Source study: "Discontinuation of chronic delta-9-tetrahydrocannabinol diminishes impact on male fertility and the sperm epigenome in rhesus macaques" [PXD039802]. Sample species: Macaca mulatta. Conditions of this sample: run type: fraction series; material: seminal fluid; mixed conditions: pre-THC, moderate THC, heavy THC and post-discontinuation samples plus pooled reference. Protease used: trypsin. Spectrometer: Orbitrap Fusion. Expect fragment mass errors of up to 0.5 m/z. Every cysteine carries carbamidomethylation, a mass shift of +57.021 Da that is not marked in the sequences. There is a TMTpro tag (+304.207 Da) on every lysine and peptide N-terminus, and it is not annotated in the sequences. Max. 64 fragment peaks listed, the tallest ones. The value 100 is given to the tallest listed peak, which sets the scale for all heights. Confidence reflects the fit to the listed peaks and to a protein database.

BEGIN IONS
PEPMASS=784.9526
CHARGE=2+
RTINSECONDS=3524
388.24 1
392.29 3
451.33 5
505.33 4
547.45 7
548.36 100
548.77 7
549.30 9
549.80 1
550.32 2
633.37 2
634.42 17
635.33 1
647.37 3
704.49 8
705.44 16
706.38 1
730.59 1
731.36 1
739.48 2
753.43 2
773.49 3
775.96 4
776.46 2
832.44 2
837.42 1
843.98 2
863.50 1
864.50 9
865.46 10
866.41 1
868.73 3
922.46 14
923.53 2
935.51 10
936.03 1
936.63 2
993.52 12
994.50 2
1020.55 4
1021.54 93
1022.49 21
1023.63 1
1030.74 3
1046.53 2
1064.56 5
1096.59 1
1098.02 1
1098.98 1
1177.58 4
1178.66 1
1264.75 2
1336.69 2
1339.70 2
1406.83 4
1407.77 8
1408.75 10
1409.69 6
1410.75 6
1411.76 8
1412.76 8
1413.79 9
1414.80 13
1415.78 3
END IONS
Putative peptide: SLEACGVPK
P(correct): 99%
Molecular formula: C56[13C]14H119N13[15N]4O20S | Calculated monoisotopic mass: 1567.8889 Da | Precursor mass error: +1.1 ppm | Intensity explained: 70% | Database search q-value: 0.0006 | Observed mass: 1567.891 Da
Interpreted peaks:
392.29	b1
451.33	y1
505.33	b2
548.36	y2
634.42	b3
635.33	b3+i
647.37	y3
704.49	y4
705.44	b4
706.38	b4+i
775.96	precursor-H2O²⁺
864.50	y5
865.46	b5
866.41	b5+i
922.46	b6
923.53	b6+i
935.51	y6
993.52	a7
1021.54	b7
1022.49	b7+i
1064.56	y7
1177.58	y8
1178.66	y8+i